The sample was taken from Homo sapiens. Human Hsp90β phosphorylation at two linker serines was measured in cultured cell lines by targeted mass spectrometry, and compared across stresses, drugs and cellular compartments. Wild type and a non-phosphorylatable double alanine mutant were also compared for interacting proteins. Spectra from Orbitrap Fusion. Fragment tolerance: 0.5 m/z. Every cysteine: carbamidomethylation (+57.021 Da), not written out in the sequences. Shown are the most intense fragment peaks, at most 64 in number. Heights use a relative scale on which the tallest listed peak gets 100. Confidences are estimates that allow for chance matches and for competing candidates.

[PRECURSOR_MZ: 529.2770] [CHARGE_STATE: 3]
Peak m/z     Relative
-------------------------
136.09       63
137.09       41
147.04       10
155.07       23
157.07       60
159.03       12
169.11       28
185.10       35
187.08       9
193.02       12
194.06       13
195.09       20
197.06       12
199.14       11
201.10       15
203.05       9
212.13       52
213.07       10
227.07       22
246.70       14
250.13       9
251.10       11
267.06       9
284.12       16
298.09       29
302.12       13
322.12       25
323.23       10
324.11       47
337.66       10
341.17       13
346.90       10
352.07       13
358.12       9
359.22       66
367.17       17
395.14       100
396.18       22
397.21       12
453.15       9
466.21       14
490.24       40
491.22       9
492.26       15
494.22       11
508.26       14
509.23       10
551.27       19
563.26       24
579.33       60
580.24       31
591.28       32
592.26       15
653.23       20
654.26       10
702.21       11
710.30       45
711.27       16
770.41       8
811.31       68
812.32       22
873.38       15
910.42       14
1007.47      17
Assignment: IAPPEAPVTGYMFGK(+8)
Confidence in the match: 99%
Elemental formula: C68[13C]6H112N14[15N]2O20S
Mass error: -0.6 ppm
Intensity explained: 49%
Cleavages seen: 11 of 14
Organism: Homo sapiens
Residues whose order the peaks leave open: I1-A2, P3-E5
Labelled peaks: [(155.07, "y1+"), (212.13, "y2+"), (359.22, "y3+"), (490.24, "y4+"), (653.23, "y5+"), (710.30, "y6+"), (811.31, "y7+"), (910.42, "y8+"), (1007.47, "y9+"), (185.10, "b2+"), (508.26, "b5+"), (579.33, "b6+"), (195.09, "y2-NH3+"), (341.17, "y3-H2O+"), (157.07, "a2+"), (551.27, "a6+"), (136.09, "Y immonium"), (491.22, "y4+ isotope"), (580.24, "b6+ isotope"), (654.26, "y5+ isotope"), (711.27, "y6+ isotope"), (812.32, "y7+ isotope")]